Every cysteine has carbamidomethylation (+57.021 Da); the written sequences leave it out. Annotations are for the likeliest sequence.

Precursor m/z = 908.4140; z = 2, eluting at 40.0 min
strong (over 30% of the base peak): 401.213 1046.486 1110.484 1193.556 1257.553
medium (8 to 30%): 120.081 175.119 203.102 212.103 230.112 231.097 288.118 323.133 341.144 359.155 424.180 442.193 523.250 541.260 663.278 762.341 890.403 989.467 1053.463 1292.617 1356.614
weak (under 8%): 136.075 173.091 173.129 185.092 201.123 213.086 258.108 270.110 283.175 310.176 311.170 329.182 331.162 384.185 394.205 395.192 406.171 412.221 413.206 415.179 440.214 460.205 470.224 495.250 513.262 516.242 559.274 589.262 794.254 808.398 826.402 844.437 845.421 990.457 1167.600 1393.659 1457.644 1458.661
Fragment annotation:
- y3, 401.213
- y10-CH4SO, 1193.556
- y10, 1257.553
- y9, 1110.484
- y9-CH4SO, 1046.486
- b3, 288.118
- b2, 231.097
- b5-H2O, 442.193
- a2, 203.102
- y1, 175.119
- b4, 359.155
- b6-H2O, 541.260
- y6, 762.341
- int. GAT-H2O, 212.103
- b4-H2O, 341.144
- y7, 890.403
- y11-CH4SO, 1292.617
- y5, 663.278
- immonium F, 120.081
- y11, 1356.614
- y8, 1053.463
- int. GAT, 230.112
- y8-CH4SO, 989.467
- immonium Y, 136.075
- y4, 516.242
- b2-H2O, 213.086
- a4, 331.162
- int. GATV, 329.182
- y7-CH4SO, 826.402
- b5, 460.205
- int. TV, 201.123
- int. TV-CO, 173.129
- int. AT, 173.091
- b6, 559.274
- int. EGA, 258.108
- y3-NH3, 384.185
- b3-H2O, 270.110
Plausible peptides:
- TEGATVFGYQVM(+15.99)DPER | 99%
Modified residues: oxidation on M12
Chemical formula: C78H118N20O28S
Calculated monoisotopic mass: 1814.8145 Da
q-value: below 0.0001
Precursor neutral mass: 1814.813 Da
Residues the ladder does not order: T1-E2, P14-E15

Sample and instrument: The sample was digested using trypsin. Note that the data were acquired on Q Exactive with HCD fragmentation.